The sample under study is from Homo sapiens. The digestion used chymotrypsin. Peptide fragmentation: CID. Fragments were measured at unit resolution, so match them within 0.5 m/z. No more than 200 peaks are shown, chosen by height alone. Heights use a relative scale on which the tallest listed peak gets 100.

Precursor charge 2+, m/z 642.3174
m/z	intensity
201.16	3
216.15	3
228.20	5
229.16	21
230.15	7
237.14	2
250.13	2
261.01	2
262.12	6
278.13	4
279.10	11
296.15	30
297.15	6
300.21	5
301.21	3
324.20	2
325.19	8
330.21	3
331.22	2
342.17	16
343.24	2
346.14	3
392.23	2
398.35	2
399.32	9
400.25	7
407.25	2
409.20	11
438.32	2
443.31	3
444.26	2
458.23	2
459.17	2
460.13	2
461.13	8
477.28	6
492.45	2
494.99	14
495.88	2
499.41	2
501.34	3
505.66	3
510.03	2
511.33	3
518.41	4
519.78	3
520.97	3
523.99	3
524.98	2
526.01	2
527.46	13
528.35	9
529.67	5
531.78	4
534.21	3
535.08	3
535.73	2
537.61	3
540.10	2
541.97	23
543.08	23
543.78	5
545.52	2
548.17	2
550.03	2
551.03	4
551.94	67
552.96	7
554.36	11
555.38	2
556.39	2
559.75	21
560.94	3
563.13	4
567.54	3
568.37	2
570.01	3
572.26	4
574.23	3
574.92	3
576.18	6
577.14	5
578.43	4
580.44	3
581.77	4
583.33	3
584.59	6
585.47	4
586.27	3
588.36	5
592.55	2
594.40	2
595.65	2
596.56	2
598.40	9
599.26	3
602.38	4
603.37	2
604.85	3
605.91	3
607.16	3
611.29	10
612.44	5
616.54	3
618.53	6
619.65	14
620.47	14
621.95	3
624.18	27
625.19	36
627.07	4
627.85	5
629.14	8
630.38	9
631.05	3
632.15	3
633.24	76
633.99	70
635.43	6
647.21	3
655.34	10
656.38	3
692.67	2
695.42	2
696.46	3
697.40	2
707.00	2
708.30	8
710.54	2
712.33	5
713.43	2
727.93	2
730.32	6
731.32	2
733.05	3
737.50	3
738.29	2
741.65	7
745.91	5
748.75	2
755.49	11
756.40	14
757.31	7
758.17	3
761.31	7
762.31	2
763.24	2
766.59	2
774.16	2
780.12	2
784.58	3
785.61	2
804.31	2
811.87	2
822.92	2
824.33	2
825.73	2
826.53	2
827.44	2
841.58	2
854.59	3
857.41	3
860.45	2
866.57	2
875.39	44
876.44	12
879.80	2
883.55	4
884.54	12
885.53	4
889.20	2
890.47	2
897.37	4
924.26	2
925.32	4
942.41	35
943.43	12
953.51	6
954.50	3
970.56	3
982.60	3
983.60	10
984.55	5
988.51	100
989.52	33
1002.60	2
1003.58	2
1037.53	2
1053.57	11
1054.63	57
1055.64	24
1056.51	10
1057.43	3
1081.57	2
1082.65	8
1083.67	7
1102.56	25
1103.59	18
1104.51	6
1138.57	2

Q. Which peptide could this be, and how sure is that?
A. KVNPDTGYINY (confident, 99%)

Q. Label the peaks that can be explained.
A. 296.15: y2; 409.20: y3; 572.26: y4; 629.14: y5; 730.32: y6; 942.41: y8; 228.20: b2; 342.17: b3; 554.36: b5; 655.34: b6; 875.39: b8; 988.51: b9; 494.99: b9^2; 1102.56: b10; 551.94: b10^2; 279.10: y2-NH3; 611.29: y5-H2O; 324.20: b3-H2O; 325.19: b3-NH3; 857.41: b8-H2O; 633.24: p-H2O^2; 555.38: b5 M+1; 612.44: y5-H2O M+1; 656.38: b6 M+1; 731.32: y6 M+1; 876.44: b8 M+1; 943.43: y8 M+1; 989.52: b9 M+1; 1103.59: b10 M+1

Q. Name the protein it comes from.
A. Serine hydroxymethyltransferase, cytosolic (SHMT1, P34896), residues 173 to 183.

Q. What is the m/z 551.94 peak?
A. m/z 551.94 is labelled b10^2, which refers to the first 10 residues (KVNPDTGYIN), charge 2+.

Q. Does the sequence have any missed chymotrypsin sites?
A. The peptide has 1, after Y8.